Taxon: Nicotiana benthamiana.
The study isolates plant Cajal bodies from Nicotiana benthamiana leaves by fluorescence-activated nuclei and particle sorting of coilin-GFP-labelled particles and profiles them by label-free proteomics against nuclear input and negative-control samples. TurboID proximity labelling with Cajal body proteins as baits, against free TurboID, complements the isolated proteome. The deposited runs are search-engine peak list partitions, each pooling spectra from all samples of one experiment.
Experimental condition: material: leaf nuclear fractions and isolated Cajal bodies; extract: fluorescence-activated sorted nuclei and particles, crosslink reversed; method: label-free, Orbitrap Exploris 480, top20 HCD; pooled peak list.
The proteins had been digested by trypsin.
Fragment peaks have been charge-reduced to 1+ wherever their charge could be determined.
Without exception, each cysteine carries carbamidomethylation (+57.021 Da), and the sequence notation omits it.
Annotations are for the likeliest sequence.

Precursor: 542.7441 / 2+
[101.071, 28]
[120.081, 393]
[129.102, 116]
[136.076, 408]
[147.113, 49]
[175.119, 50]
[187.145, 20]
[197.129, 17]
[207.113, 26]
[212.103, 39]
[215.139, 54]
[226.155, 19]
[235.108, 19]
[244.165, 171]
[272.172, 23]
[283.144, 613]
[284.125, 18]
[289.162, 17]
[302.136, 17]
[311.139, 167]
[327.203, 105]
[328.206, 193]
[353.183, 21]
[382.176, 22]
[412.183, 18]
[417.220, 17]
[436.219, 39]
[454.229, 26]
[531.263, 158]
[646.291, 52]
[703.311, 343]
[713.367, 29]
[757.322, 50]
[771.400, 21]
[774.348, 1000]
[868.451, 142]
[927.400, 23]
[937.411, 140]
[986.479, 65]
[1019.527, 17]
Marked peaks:
175.119: y1 +R
289.162: y2 +N
417.220: y3 +Q
531.263: y4 +N
646.291: y5 +D
703.311: y6 +G
774.348: y7 +A
937.411: y8 +Y
311.139: b2 +FY
382.176: b3 +A
757.322: y7-NH3
283.144: a2
207.113: internal YA-CO
235.108: internal YA
101.071: Imm-Q
120.081: Imm-F
136.076: Imm-Y
Best candidate: FYAGDNQNR - 0.99
Calculated monoisotopic mass: 1083.4734 Da
Explained intensity: 74%
Cleavages seen: 8 of 8
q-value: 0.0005